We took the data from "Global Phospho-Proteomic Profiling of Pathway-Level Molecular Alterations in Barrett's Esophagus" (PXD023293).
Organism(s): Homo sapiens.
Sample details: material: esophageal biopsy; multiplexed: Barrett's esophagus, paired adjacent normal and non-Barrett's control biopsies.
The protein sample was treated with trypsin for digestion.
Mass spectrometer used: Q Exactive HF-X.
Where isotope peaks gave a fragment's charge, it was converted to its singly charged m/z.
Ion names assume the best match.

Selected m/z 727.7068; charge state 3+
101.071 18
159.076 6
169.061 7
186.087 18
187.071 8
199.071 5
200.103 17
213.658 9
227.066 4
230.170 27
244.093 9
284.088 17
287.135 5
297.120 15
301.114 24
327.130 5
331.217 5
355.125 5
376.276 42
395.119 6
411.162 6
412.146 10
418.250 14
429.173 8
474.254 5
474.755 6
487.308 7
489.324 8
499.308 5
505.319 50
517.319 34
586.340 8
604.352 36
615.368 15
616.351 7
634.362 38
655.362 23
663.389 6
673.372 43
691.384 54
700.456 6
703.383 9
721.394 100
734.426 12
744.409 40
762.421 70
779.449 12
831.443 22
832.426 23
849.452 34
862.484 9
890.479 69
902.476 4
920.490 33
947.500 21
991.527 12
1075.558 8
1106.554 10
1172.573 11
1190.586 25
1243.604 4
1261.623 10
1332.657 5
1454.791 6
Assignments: immonium Q at 101.071, int(SA) at 159.076, int(QG) at 186.087, int(DA) at 187.071, int(AQ) at 200.103, tag ion at 230.170, int(QD) at 244.093, int(SAQ) at 287.135, int(GQD) at 301.114, b1 at 331.217, y1 at 376.276, b2 at 418.250, int(QGQD) at 429.173, y2-H2O at 487.308, a3 at 489.324, b3-H2O at 499.308, y2 at 505.319, b3 at 517.319, b4-H2O at 586.340, b4 at 604.352, y3-H2O at 616.351, y3 at 634.362, a5 at 663.389, b5-H2O at 673.372, b5 at 691.384, y4-H2O at 703.383, y4 at 721.394, a6 at 734.426, b6-H2O at 744.409, b6 at 762.421, y5-H2O at 831.443, y5-NH3 at 832.426, y5 at 849.452, a7 at 862.484, b7 at 890.479, y6-H2O at 902.476, y6 at 920.490, b8 at 947.500, y7 at 991.527, b9 at 1075.558, y8 at 1106.554, b10-H2O at 1172.573, b10 at 1190.586, b11-H2O at 1243.604, b11 at 1261.623, b12 at 1332.657
Possible identities:
  (+229.16)-TSVSSAQGQDAAQSEEK(+229.16) (0.99)
Modified residues: a TMT 6/10/11-plex tag on the N-terminus and a TMT 6/10/11-plex tag on K17 | Formula: C83[13C]8H151N23[15N]2O36 | Error: +1.1 ppm | Share of listed intensity explained: 86% | Cleavages seen: 16 of 16 | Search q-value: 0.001 | Source protein: Cornulin (CRNN, Q9UBG3) | Protein's organism: Homo sapiens | Peptide ends: one end was not made by the enzyme